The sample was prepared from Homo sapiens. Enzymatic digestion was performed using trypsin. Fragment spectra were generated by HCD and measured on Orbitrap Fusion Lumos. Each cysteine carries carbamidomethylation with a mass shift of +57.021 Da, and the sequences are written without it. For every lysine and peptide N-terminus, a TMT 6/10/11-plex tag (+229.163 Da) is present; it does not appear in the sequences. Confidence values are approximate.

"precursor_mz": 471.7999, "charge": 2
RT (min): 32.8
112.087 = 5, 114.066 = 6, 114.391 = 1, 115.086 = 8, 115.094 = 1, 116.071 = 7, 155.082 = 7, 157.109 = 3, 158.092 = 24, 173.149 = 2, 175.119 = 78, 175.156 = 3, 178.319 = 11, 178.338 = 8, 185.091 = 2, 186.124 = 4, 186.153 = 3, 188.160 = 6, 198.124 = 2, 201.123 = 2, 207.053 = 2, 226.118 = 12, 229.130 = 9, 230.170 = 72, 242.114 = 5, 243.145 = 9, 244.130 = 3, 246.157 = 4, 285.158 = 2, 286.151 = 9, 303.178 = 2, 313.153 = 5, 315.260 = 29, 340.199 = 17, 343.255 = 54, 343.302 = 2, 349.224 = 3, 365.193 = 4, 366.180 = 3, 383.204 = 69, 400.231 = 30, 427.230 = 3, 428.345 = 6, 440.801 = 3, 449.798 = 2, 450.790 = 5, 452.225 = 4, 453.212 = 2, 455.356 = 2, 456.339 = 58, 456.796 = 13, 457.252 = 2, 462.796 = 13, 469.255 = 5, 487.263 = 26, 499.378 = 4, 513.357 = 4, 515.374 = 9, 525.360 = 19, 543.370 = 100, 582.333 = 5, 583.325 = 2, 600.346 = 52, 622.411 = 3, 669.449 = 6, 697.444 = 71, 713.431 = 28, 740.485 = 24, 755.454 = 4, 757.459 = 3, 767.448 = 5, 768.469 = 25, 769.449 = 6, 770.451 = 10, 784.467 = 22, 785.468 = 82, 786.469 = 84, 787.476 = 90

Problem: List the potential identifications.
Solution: LLSPGAR (0.99)

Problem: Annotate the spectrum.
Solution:
mz,ion
175.12,y1
246.16,y2
303.18,y3
400.23,y4
487.26,y5
600.35,y6
343.26,b1
456.34,b2
543.37,b3
697.44,b5
157.11,y1-18
158.09,y1-17
229.13,y2-17
286.15,y3-17
383.20,y4-17
469.26,y5-18
582.33,y6-18
583.33,y6-17
525.36,b3-18
622.41,b4-18
315.26,a1
428.35,a2
515.37,a3
669.45,a5
462.80,p-18(2+)
155.08,internal PG
185.09,internal SP
201.12,internal LS
226.12,internal PGA
242.11,internal SPG
313.15,internal SPGA
112.09,imm. R-17
230.17,intact tag

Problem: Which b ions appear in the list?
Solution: b1, b2, b3 and b5.